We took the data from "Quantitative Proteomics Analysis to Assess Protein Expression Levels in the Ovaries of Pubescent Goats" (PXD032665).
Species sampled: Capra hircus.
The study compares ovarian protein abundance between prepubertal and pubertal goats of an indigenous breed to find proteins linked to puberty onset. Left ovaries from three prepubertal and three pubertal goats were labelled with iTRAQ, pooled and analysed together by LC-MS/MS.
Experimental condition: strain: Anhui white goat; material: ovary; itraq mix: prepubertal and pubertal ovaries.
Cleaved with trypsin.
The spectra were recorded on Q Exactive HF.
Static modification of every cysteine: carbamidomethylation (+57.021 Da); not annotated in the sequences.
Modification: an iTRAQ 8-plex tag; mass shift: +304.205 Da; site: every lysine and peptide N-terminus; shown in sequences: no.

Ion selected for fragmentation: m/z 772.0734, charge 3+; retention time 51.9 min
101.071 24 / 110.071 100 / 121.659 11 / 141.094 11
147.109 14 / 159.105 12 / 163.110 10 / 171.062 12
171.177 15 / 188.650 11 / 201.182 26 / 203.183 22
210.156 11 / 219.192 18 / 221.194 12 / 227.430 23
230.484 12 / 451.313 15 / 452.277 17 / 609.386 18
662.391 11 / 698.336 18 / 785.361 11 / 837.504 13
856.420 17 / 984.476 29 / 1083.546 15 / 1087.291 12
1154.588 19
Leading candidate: FMDSAQVAHWLDGTK
Confidence: 99%
Close rivals: -
Elemental formula: C90[13C]14H160N26[15N]2O29S
Intensity explained: 53%
Bonds covered: 9 of 14
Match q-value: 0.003
Measured neutral mass: 2313.198 Da
Order not fixed by the main ion series: M2-D3, S4-A5, H9-W10, L11-D12, G13-T14
Fragment ions:
imm Q 101.071
imm H 110.071
y1 451.313
b1 452.277
y3 609.386
b3 698.336
y5 837.504
b5 856.420
b6 984.476
b7 1083.546
b8 1154.588